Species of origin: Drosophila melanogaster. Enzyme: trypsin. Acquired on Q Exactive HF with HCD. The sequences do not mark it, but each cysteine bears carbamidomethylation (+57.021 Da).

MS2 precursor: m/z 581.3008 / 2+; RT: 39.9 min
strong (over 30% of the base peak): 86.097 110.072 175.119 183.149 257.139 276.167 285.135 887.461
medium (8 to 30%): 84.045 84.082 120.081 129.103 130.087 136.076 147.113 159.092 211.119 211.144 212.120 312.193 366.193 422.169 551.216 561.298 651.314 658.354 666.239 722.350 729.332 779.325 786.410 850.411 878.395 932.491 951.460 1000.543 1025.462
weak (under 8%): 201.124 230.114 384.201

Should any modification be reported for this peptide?
Yes, this peptide has oxidation on M6.

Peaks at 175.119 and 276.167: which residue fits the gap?
The peaks are 101.048 apart, matching threonine (T) with residue mass 101.048.

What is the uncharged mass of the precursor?
1160.587 Da, found by subtracting 1.00728 from the m/z and multiplying the difference by 2.

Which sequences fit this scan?
PLTQAM[Oxidation]LDTR (99%)

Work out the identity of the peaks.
{"imm(Q-17)": 84.045, "imm(L/I)": 86.097, "y1": 175.119, "a2": 183.149, "b2": 211.144, "y2": 276.167, "b3": 312.193, "y5": 651.314, "y6-64": 658.354, "y6": 722.350, "y7-64": 786.410, "y7": 850.411, "y8-64": 887.461, "y8": 951.460, "y9-64": 1000.543}

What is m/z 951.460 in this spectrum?
m/z 951.460 = y8; the last 8 residues (TQAMLDTR), charge 1+.

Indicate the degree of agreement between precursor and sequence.
Since the calculated m/z is 581.3003, the error works out to +0.9 ppm.

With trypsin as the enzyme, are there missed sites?
The peptide contains none.